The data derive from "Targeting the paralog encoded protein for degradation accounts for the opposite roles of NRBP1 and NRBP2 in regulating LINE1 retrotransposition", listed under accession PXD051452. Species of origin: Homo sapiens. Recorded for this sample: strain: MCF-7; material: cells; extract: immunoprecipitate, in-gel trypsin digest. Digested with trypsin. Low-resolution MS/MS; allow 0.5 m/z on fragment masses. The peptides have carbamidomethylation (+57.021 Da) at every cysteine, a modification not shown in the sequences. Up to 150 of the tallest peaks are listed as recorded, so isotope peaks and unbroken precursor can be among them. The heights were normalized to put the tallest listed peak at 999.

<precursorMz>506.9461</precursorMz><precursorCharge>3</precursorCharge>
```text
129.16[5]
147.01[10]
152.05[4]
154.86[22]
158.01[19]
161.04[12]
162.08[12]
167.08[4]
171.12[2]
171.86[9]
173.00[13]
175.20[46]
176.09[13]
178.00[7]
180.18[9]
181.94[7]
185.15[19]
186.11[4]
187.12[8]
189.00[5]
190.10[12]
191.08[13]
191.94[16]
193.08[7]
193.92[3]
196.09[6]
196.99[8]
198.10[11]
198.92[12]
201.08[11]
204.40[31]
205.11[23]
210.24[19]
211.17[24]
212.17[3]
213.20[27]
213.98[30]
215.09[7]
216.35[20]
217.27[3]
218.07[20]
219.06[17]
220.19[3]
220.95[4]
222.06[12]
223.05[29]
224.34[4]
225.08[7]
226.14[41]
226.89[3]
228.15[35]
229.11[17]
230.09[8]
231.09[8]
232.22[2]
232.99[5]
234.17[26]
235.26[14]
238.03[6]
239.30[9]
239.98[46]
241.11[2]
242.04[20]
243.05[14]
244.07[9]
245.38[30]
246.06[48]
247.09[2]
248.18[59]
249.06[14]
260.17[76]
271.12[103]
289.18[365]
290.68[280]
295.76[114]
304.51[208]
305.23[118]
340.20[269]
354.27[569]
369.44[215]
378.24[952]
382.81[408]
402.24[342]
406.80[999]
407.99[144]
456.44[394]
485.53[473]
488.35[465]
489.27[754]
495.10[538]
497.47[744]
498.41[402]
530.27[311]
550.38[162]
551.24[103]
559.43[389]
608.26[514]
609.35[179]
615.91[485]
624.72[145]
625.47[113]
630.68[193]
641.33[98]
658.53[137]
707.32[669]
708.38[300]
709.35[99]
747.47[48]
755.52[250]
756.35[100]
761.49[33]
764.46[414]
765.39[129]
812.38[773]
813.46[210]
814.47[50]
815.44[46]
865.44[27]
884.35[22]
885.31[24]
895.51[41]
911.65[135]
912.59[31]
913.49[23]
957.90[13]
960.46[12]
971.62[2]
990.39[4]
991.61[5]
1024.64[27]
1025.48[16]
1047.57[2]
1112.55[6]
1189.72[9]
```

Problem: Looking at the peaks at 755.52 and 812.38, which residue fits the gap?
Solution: Delta = 56.86; match: glycine (G) (residue mass 57.02).

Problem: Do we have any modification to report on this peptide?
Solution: No modification to report.

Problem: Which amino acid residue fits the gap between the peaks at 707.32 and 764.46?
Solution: Difference 57.14, in line with glycine (G) (residue mass 57.02).

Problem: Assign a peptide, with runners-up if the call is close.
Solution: {"NRHSLVGPQQLGGR": 0.99}

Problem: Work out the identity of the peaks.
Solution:
m/z 175.20: y1
m/z 248.18: b4^2
m/z 271.12: b2
m/z 289.18: y3
m/z 295.76: b5-H2O^2
m/z 304.51: b5^2
m/z 354.27: b6^2
m/z 378.24: y7^2
m/z 382.81: b7^2
m/z 402.24: y4
m/z 406.80: y8^2
m/z 456.44: y9^2
m/z 495.10: b9^2 or b4
m/z 530.27: y5
m/z 550.38: b10-H2O^2
m/z 559.43: b10^2
m/z 608.26: b5
m/z 609.35: b5 13C
m/z 615.91: b11^2
m/z 624.72: y12^2
m/z 641.33: y6-NH3
m/z 658.53: y6
m/z 707.32: b6
m/z 708.38: b6 13C
m/z 755.52: y7
m/z 756.35: y7 13C
m/z 764.46: b7
m/z 765.39: b7 13C
m/z 812.38: y8
m/z 813.46: y8 13C
m/z 1024.64: y10
m/z 1025.48: y10 13C